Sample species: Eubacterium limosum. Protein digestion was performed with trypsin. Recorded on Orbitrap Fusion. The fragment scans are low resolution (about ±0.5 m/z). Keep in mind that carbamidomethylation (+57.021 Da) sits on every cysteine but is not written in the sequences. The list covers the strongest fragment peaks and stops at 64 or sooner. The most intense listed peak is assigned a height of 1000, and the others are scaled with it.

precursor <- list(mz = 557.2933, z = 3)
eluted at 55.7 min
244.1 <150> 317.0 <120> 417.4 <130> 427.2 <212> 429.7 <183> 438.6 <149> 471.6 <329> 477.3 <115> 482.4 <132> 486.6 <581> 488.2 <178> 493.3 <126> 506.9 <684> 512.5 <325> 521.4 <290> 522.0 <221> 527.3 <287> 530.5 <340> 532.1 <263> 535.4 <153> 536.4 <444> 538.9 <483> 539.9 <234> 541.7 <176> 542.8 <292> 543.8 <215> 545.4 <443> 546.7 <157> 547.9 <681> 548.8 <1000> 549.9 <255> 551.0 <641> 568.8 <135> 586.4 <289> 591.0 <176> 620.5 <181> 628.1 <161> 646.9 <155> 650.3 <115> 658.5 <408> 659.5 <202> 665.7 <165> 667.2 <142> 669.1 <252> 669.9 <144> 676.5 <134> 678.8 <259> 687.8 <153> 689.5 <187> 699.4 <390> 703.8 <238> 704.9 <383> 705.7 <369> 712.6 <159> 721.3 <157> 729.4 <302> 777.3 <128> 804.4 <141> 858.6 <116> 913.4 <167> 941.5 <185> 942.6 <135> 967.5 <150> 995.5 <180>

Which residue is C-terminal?
Lysine, K.

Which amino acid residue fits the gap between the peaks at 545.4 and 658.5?
Subtraction gives 113.1, which matches the residue mass of leucine or isoleucine (L/I) (113.1).

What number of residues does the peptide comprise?
The peptide has 15 residues.

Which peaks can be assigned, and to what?
244.1 y2
471.6 b8^2+
486.6 y9^2+
506.9 b9^2+
527.3 y5-18
542.8 y10^2+
545.4 y5
586.4 b5
628.1 b11^2+
658.5 y6
659.5 y6 13C
699.4 b6
704.9 b13-18^2+
729.4 y7
941.5 b8
942.6 b8 13C

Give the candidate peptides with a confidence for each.
IDEDLLNQALETAPK
Certainty: 0.99

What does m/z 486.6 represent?
For m/z 486.6, the assignment is y9^2+: the last 9 residues (NQALETAPK), charge 2+.

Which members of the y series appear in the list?
y2, y5, y6, y7, y9 and y10.

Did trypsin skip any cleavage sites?
Count: 0.

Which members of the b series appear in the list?
b5, b6, b8, b9 and b11.